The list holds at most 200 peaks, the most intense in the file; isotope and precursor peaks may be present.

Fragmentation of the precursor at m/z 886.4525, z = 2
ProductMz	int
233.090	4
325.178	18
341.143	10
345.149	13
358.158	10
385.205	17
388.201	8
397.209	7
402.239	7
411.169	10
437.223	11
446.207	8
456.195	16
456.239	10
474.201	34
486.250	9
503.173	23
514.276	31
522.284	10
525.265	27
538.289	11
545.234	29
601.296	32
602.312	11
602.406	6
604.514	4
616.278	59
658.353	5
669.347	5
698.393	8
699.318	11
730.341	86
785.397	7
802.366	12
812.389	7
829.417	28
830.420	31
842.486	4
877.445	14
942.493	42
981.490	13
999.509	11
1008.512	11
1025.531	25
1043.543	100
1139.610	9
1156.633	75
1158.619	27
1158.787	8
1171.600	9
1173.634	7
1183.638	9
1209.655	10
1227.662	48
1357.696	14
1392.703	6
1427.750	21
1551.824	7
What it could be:
- AC[+57.0215]LAEAITLVESTHTR: near certain
PTMs: carbamidomethylation on C2
Calculated mass: 1770.8934 Da
Share of listed intensity explained: 65%
Cleavages seen: 9 of 15
Observed mass: 1770.890 Da
Peak identities:
| m/z | ion |
|---|---|
| 385.205 | int(LAEA) |
| 474.201 | int(C[+57.0215]LAE) |
| 514.276 | y4+ |
| 522.284 | y9++ |
| 545.234 | b5+ |
| 601.296 | y5+ |
| 616.278 | b6+ |
| 730.341 | y6+ |
| 812.389 | b8-H2O+ |
| 829.417 | y7+ |
| 830.420 | b8+ |
| 877.445 | parent-H2O++ |
| 942.493 | y8+ |
| 1025.531 | y9-H2O+ |
| 1043.543 | y9+ |
| 1139.610 | y10-NH3+ |
| 1156.633 | y10+ |
| 1171.600 | b11+ |
| 1209.655 | y11-H2O+ |
| 1227.662 | y11+ |
| 1427.750 | y13+ |

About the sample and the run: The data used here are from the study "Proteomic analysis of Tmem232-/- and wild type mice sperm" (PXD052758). The biological material was derived from Mus musculus. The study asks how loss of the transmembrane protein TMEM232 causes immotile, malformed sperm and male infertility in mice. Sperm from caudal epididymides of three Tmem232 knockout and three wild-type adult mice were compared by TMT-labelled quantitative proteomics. The enzyme used for digestion was trypsin. Data acquired on timsTOF Pro. Fragment peaks have been charge-reduced to 1+ wherever their charge could be determined.